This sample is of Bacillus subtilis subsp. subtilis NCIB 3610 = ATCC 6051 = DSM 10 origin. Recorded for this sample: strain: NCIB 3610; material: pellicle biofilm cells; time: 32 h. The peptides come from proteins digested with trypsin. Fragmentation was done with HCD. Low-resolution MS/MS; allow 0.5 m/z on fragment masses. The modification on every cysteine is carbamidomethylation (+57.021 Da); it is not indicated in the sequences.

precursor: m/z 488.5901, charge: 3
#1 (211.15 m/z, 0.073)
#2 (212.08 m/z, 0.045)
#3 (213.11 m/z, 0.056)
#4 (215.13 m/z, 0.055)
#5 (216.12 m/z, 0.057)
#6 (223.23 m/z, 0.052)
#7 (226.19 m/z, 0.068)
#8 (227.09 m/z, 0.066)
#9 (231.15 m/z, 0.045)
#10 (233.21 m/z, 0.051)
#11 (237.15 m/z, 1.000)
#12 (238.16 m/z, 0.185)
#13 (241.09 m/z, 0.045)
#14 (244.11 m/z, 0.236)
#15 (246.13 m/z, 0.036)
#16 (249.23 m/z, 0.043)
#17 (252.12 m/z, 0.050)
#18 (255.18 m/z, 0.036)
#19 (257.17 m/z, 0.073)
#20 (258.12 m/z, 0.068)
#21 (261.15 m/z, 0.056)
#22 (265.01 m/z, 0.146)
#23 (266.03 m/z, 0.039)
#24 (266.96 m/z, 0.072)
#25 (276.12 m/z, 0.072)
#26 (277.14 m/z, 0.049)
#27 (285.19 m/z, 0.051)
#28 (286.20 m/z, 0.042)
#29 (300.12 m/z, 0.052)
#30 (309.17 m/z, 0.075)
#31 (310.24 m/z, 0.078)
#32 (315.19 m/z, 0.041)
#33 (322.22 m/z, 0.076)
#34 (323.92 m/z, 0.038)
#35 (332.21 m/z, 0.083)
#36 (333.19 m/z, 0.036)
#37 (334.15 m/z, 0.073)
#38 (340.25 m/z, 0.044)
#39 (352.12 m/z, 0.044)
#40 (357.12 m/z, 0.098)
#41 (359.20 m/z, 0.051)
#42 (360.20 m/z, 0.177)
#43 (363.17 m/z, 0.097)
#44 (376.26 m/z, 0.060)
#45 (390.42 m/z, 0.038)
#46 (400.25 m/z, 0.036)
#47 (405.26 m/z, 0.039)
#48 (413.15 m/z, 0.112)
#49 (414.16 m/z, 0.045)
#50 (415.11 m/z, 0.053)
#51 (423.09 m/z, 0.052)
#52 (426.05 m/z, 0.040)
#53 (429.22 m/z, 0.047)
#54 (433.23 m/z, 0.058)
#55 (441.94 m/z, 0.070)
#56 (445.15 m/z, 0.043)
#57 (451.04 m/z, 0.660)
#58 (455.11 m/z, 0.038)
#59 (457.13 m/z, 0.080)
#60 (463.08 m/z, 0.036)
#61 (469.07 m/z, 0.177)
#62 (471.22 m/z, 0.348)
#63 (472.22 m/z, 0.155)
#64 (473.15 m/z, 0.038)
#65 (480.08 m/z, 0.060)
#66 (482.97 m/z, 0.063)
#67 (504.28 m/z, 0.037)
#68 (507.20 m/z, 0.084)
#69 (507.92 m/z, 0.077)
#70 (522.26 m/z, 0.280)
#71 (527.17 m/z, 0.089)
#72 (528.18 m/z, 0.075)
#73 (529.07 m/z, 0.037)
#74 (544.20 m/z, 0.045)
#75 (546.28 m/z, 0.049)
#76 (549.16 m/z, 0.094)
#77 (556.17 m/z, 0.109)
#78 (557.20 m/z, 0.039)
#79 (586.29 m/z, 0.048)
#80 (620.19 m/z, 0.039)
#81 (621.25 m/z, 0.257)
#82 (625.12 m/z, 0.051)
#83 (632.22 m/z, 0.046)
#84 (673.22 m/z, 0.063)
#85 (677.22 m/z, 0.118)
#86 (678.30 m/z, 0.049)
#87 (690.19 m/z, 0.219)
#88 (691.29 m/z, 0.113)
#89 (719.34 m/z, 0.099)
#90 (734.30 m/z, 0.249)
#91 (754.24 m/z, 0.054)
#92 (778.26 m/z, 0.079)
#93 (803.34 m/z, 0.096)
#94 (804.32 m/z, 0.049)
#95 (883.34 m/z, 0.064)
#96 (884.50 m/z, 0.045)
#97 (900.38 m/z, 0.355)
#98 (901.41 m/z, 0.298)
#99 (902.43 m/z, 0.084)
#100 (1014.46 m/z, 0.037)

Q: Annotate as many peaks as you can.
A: 276.12 y2, 413.15 y3, 527.17 y4, 690.19 y5, 803.34 y6, 900.38 y7, 507.20 y8²⁺, 265.01 b2, 352.12 b3, 469.07 b8²⁺, 237.15 a2, 451.04 y7²⁺ or b4, 691.29 y5 isotope, 804.32 y6 isotope

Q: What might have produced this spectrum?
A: TYSVLPIYNHEK
Estimated confidence: 0.99
Lower-ranked matches: none found

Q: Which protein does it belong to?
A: Purine catabolism regulatory protein (pucR, O32138), residues 213 to 224.

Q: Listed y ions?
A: y2, y3, y4, y5, y6, y7 and y8.

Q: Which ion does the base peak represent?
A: m/z 237.15 is due to a2, that is, the first 2 residues (TY), charge 1+, minus CO.

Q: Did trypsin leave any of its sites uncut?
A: Missed sites: 0.